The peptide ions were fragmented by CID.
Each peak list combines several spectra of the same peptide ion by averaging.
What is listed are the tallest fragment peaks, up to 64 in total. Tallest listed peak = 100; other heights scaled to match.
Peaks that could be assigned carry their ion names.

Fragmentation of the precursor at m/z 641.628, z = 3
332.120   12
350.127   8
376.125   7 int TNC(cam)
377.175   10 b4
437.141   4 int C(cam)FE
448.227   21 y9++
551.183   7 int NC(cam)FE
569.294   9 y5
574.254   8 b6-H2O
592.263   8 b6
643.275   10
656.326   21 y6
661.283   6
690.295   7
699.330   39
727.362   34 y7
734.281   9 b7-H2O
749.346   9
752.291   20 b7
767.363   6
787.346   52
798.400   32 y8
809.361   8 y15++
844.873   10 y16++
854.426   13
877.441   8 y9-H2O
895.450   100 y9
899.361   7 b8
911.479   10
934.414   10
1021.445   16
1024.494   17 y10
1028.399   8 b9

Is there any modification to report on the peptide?
Yes, record carbamidomethylation on C7.

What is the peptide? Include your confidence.
FSAATNC(cam)FEPAASLDGHK
Estimated confidence: 99%
Also possible: none close

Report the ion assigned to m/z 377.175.
The peak at m/z 377.175 comes from b4, that is, the first 4 residues (FSAA), charge 1+.